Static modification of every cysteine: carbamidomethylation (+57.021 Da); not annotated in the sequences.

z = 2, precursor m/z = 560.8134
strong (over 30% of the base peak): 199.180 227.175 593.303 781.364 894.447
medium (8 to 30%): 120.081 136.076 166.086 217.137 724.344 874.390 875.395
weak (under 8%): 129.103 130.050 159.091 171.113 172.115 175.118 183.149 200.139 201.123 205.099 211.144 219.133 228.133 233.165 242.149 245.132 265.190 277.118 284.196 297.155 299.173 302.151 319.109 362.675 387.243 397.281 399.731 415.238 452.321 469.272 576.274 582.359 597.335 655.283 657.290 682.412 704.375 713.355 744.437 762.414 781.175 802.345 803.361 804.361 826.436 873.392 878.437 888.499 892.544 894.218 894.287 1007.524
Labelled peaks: 136.076 Imm-Y, 171.113 int(LG), 175.118 y1, 199.180 a2, 227.175 b2, 284.196 int(ILG), 297.155 y5(2+), 302.151 int(LGM), 362.675 y6(2+), 397.281 b4, 415.238 int(ILGM), 576.274 y5-NH3, 593.303 y5, 724.344 y6, 781.364 y7, 894.447 y8, 1007.524 y9
Proposed peptide: LILGMPTYGR
Confidence: very high
Runners-up: none
Modified residues: none
Molecular formula: C51H85N13O13S
Mass error: +1.1 ppm
Organism: Homo sapiens
Measured neutral mass: 1119.612 Da

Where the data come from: The sample was obtained from Homo sapiens. Sample details: material: colon biopsy tissue; clinical group: severe ulcerative colitis; treatment: none (no infliximab history). Digestion of the proteins employed trypsin. Mass spectrometer Orbitrap Exploris 480, fragmentation HCD.